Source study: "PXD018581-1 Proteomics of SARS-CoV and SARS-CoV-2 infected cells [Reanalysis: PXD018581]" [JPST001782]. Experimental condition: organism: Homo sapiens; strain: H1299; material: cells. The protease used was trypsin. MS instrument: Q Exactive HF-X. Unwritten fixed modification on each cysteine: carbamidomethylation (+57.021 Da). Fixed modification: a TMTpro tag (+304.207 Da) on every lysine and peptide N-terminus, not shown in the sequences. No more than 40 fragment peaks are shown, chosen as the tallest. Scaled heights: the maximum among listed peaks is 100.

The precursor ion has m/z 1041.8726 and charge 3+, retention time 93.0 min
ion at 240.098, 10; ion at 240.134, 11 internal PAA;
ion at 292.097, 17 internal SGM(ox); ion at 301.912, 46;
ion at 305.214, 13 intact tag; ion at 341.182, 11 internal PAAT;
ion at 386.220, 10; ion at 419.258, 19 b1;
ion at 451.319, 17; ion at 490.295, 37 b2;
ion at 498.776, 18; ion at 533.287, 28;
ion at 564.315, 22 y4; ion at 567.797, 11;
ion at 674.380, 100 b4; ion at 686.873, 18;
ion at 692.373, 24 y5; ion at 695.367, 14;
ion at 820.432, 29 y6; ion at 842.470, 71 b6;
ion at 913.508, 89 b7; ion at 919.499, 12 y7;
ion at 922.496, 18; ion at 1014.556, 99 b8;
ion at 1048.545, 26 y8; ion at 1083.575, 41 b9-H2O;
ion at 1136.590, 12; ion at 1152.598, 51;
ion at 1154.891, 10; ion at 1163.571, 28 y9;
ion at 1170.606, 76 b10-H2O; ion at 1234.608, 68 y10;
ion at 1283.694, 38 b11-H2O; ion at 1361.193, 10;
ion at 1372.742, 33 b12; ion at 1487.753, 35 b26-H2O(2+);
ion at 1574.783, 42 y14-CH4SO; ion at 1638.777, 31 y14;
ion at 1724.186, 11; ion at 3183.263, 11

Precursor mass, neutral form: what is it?
The calculation (m/z − 1.00728) × 3 returns 3122.596 Da.

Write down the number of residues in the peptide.
Residue count: 27.

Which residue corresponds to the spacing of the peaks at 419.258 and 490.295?
Observed 71.037, residue mass 71.037, matched to alanine (A).

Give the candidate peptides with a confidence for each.
NAPSPAATSSIAISGM(ox)IADEVQQRFEL - firm, 99%

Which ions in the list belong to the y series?
y4, y5, y6, y7, y8, y9, y10 and y14.

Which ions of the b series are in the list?
b1, b2, b4, b6, b7, b8 and b12.